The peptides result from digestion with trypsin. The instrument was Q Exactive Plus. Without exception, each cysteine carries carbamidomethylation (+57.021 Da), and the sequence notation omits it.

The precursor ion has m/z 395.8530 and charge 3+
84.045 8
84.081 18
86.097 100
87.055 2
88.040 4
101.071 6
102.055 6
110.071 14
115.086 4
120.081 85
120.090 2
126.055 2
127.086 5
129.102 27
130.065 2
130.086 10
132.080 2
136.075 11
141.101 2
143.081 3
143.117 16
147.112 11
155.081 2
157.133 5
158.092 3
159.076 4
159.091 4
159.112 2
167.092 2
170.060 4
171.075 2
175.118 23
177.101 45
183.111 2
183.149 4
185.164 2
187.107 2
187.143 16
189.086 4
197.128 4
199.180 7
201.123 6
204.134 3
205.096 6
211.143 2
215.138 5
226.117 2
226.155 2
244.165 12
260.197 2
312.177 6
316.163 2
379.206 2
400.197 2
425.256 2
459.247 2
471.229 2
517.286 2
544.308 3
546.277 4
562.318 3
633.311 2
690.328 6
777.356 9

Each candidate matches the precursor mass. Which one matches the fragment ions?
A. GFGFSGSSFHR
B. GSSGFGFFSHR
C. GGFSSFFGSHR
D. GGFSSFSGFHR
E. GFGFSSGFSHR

Candidate A: GFGFSGSSFHR.

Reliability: 99%
Fragment assignments: 110.07: H immonium, 120.08: F immonium, 158.09: y1-NH3, 175.12: y1, 177.10: a2, 205.10: b2, 312.18: y2, 459.25: y3, 546.28: y4, 633.31: y5, 690.33: y6, 777.36: y7